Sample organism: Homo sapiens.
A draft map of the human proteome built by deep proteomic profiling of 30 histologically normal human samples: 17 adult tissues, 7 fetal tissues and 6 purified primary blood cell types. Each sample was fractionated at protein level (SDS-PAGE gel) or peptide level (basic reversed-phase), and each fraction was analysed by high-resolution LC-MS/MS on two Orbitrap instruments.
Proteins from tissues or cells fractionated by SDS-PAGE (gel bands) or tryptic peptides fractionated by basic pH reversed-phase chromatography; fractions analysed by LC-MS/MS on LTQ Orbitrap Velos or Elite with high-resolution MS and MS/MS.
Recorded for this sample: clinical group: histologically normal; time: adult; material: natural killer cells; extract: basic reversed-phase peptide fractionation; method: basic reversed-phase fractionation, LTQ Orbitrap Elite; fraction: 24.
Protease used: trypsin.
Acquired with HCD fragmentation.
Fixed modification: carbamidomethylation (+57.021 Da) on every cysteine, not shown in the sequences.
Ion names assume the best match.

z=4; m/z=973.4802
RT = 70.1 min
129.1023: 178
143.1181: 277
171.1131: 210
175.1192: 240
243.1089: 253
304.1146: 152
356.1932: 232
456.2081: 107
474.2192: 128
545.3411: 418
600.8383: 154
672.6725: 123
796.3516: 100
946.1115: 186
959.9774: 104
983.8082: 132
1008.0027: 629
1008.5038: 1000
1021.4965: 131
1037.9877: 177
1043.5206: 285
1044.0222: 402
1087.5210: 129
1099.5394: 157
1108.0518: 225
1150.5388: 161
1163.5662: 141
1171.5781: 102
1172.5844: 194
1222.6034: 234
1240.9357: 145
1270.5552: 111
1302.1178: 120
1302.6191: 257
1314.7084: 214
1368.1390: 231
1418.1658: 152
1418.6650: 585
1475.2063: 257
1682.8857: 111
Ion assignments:
  175.1192 y1
  600.8383 y10^2
  959.9774 y16^2
  1008.5038 y17^2
  672.6725 y17^3
  1044.0222 y18^2
  1108.0518 y19^2
  1222.6034 y21^2
  1302.6191 y22^2
  1368.1390 y23^2
  1418.6650 y24^2
  946.1115 y24^3
  1475.2063 y25^2
  983.8082 y25^3
  1021.4965 y26^3
  1240.9357 y32^3
  171.1131 b2
  474.2192 b5
  1099.5394 y19-NH3^2
  1163.5662 y20-NH3^2
  456.2081 b5-H2O
  143.1181 a2
  243.1089 internal NQ
  304.1146 internal TDS
  356.1932 internal INQ
Putative peptide: AVTDSINQLITMCTQQAPGQ(deam)KECDNALRELETVR
Confidence: 75%
Not ruled out: AVTDSINQLITMCTQQAPGQKECDN(deam)ALRELETVR, probability 10%
Same sequence; the site is what is uncertain.
From protein: Talin-1 (TLN1, Q9Y490) | Residues: 1341-1374 | Taxon: Homo sapiens | Observed mass: 3889.892 Da